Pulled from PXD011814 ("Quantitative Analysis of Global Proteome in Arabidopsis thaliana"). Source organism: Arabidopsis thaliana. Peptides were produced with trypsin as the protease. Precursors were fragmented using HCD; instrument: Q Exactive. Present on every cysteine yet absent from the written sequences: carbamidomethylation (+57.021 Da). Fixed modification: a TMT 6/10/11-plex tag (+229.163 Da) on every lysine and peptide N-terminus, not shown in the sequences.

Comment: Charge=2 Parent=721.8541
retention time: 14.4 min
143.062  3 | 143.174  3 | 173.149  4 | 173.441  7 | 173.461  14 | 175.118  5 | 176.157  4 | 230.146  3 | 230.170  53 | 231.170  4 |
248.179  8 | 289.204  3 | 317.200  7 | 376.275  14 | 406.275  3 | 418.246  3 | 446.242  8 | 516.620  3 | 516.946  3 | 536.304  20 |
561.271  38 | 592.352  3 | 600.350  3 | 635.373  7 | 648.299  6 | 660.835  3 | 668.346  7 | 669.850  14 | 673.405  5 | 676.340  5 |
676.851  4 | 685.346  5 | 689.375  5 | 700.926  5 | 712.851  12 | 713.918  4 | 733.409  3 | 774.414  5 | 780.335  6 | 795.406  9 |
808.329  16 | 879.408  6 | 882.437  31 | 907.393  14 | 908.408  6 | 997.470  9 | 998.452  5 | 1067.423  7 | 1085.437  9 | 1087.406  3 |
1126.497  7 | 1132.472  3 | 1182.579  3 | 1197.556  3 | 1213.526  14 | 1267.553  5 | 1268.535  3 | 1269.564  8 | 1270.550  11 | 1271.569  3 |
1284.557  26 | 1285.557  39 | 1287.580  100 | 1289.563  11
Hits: {"SEDSCVCK": "99%"}
Chemical formula: C52[13C]8H101N13[15N]2O21S2
Mass error: -0.7 ppm
Bonds covered: 7 of 7
Measured neutral mass: 1441.694 Da
Residues whose order the peaks leave open: none
Ions assigned: 376.275 [y1] | 536.304 [y2] | 635.373 [y3] | 795.406 [y4] | 882.437 [y5] | 997.470 [y6] | 1126.497 [y7] | 317.200 [b1] | 446.242 [b2] | 561.271 [b3] | 648.299 [b4] | 808.329 [b5] | 907.393 [b6] | 1067.423 [b7] | 289.204 [a1] | 418.246 [a2] | 780.335 [a5] | 879.408 [a6] | 712.851 [p-H2O++] | 230.170 [intact tag]